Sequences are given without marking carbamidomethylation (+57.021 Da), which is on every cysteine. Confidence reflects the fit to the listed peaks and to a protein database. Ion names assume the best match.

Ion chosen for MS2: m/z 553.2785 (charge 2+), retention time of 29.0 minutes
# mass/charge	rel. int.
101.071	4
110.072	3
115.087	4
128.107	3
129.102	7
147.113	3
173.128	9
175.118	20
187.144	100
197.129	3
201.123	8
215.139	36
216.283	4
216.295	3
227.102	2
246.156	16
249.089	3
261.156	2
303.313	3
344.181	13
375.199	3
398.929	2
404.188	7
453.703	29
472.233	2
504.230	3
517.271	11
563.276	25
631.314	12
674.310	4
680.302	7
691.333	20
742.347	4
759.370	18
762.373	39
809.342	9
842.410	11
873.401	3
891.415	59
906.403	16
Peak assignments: 175.12 (y1) | 246.16 (y2) | 375.20 (y3) | 563.28 (y5) | 691.33 (y6) | 762.37 (y7) | 891.42 (y8) | 215.14 (b2) | 344.18 (b3) | 674.31 (y6-NH3) | 873.40 (y8-H2O) | 197.13 (b2-H2O) | 187.14 (a2) | 101.07 (Q immonium)
Possible peptides: {"TLEAQSTEAR": "99%"}
Modifications: none
Precursor error: +1.2 ppm
Precursor neutral mass: 1104.542 Da
Apparently also in the isolation window: VTM(+15.99)QNLNDR (2+), giving 201.12 (b2) | 404.19 (y3) | 517.27 (y4) | 631.31 (y5) | 759.37 (y6) | 906.40 (y7)

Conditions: Peptides were produced with trypsin as the protease. Mass spectrometer used: Q Exactive HF.